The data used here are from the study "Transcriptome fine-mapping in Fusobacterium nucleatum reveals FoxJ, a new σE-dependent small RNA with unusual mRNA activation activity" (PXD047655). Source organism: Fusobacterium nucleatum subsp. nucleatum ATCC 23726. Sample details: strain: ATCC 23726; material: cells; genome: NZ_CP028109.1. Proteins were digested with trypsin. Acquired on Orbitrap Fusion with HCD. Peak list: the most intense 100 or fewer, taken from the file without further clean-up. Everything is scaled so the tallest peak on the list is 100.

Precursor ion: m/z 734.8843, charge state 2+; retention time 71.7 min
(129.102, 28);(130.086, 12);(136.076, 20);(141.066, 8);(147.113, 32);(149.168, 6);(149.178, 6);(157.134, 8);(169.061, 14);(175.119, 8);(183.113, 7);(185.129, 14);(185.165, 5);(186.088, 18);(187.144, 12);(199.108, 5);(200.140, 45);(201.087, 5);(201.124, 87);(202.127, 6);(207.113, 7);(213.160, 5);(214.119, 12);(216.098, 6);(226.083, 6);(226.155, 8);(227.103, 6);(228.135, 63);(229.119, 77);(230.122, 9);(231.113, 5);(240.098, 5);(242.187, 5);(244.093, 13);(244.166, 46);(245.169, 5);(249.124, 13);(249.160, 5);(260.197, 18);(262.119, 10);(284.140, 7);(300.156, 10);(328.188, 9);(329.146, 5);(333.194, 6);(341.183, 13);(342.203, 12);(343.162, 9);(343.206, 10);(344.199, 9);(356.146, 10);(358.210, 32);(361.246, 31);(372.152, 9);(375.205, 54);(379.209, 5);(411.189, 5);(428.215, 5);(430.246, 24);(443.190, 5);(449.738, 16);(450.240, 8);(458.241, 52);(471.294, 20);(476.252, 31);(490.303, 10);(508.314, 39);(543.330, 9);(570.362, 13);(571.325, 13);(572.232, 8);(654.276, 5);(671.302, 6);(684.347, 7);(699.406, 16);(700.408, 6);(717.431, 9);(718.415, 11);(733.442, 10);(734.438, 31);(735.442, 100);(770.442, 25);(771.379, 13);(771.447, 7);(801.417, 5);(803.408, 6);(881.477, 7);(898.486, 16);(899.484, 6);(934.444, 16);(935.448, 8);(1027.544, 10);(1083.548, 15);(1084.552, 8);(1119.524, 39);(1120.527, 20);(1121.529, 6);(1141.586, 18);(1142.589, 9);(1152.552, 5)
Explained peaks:
a2	201.12
b2	229.12
y2	244.17
y3	358.21
y1	147.11
y1-18	129.10
y7	770.44
y4	471.29
y10	1141.59
y6	699.41
y5	570.36
y3-17	341.18
int(EVL)	342.20
y1-17	130.09
y9	1027.54
int(AEV)	300.16
b2 isotope	230.12
b3	328.19
y10 isotope	1142.59
int(VNE)	343.16
int(NEQ)	372.15
y2-18	226.16
y8-17	881.48
y7 isotope	771.45
a2 isotope	202.13
y6 isotope	700.41
int(EQA)	329.15
int(NEQA)	443.19
int(QAEV)	428.22
y2 isotope	245.17
Candidate: DLVNEQAEVLNPK
ID confidence: 99%
Error: -2.0 ppm
Backbone bonds with an ion: 10 of 12
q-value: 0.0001
Source protein: Probable cytosol aminopeptidase (pepA, Q8RHT8)
Location: 166-178
Order not shown by the fragments: D1-L2, E5-Q6